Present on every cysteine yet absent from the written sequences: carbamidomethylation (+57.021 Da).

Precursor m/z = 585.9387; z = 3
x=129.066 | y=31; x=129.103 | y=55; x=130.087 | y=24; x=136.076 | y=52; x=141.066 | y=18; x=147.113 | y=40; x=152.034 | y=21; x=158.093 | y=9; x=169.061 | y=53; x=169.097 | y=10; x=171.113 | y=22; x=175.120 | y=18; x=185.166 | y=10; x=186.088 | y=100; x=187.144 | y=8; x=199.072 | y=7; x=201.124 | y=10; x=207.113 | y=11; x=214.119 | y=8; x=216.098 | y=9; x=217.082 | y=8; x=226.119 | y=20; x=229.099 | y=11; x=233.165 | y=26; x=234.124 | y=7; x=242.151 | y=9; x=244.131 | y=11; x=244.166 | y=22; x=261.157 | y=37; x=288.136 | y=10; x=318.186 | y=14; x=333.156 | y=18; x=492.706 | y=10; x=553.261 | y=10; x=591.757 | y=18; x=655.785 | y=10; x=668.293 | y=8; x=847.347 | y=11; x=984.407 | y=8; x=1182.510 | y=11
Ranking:
#1 GQFLGAPTH(ox)YDYENK: tentative
Observed mass: 1754.794 Da
Peak identities:
m/z 129.066: int GA
m/z 129.103: y1-18
m/z 130.087: y1-17
m/z 136.076: Imm-Y
m/z 147.113: y1
m/z 158.093: a2
m/z 169.061: b2-17
m/z 169.097: int AP
m/z 171.113: int LG
m/z 186.088: b2
m/z 226.119: int GAP
m/z 242.151: int LGA
m/z 244.131: y2-17
m/z 261.157: y2
m/z 333.156: b3
m/z 492.706: y7^2+
m/z 553.261: y4
m/z 591.757: y9^2+
m/z 655.785: y11^2+
m/z 668.293: y5
m/z 984.407: y7
m/z 1182.510: y9

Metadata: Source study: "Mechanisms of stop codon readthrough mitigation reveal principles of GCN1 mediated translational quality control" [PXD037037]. The study's record names Caenorhabditis elegans and Homo sapiens. The peptides come from proteins digested with trypsin. Mass spectrometer Q Exactive HF, fragmentation HCD.